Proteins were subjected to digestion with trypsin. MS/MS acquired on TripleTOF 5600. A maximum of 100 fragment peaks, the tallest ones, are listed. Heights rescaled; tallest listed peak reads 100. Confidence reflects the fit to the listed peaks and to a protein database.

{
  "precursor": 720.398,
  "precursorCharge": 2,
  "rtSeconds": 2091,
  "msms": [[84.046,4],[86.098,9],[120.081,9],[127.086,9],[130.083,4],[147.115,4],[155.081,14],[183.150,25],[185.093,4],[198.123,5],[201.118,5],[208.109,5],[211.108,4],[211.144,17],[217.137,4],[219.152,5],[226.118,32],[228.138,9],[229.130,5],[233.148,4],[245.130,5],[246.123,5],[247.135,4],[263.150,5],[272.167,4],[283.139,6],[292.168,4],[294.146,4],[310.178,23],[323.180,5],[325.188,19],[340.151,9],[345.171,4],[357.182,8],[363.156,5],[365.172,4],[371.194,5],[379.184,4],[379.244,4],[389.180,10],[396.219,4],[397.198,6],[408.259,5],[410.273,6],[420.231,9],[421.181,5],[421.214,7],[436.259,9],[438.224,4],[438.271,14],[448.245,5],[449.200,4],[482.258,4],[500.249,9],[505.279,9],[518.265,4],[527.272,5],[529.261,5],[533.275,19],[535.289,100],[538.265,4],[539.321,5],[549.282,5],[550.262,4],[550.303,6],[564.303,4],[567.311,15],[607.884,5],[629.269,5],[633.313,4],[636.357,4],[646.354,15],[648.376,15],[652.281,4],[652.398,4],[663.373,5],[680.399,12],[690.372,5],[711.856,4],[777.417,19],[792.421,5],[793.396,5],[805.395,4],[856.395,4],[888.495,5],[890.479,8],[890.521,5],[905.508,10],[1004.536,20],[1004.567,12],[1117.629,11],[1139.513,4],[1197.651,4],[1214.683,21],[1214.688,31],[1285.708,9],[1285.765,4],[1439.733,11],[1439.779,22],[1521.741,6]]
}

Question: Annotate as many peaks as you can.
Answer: immonium E-H2O 84.046 | immonium L/I 86.098 | a2+ 127.086 | y1-NH3+ 130.083 | y1+ 147.115 | b2+ 155.081 | PL-CO internal 183.150 | a3+ 198.123 | b3-H2O+ 208.109 | PL internal 211.144 | b3+ 226.118 | LN internal 228.138 | y2-H2O+ 292.168 | y2+ 310.178 | b4+ 323.180 | PLN internal 325.188 | NLE internal 357.182 | PQY internal 389.180 | APLN internal 396.219 | a5+ 408.259 | y3-H2O+ 420.231 | y3-NH3+ 421.214 | b5+ 436.259 | y3+ 438.224 | PLNL internal 438.271 | y4-NH3+ 518.265 | b6-NH3+ 533.275 | y4+ 535.289 | b6+ 550.303 | PLNLE internal 567.311 | b7-NH3+ 646.354 | y5+ 648.376 | b7+ 663.373 | PLNLEI internal 680.399 | y6+ 777.417 | b8+ 792.421 | b9-NH3+ 888.495 | y7+ 890.479 | b9+ 905.508 | y8+ 1004.536 | y9+ 1117.629 | y10-NH3+ 1197.651 | y10+ 1214.683 | y11+ 1285.708 | precursor+ 1439.779

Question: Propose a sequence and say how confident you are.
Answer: GPAPLNLEIPQYK
Match probability: 99%